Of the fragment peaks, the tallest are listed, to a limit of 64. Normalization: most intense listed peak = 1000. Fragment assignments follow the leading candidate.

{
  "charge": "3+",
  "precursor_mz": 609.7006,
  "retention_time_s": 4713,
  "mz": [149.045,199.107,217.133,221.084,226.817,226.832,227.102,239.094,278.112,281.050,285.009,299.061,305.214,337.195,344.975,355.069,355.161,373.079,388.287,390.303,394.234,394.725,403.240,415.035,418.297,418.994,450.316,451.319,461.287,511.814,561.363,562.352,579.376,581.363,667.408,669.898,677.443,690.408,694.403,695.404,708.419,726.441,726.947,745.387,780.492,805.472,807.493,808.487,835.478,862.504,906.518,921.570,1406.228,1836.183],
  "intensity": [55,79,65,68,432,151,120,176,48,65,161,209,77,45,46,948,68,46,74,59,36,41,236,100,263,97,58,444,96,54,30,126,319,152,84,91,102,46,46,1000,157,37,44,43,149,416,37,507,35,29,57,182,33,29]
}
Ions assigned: 199.107 int(TP) | 227.102 int(PE) | 278.112 int(YN) | 305.214 whole tag | 355.161 int(PEQ) | 390.303 a1 | 394.234 y4-H2O(2+) | 394.725 y4-NH3(2+) | 403.240 y4(2+) | 418.297 b1 | 451.319 y1 | 561.363 y2-H2O | 562.352 y2-NH3 | 579.376 y2 | 581.363 b2 | 667.408 a3 | 690.408 y3-H2O | 695.404 b3 | 708.419 y3 | 780.492 a4 | 805.472 y4 | 808.487 b4 | 906.518 y5 | 921.570 b5
Possible sequences:
1. [TMTpro]-IYNILTPEQK[TMTpro]	firm
PTMs: a TMTpro tag on the N-terminus and a TMTpro tag on K10
Elemental formula: C72[13C]14H141N15[15N]4O23
Error: +0.0 ppm
Intensity explained: 57%
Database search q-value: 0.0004

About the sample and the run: Proteins were digested with trypsin. MS/MS acquired on Orbitrap Fusion Lumos.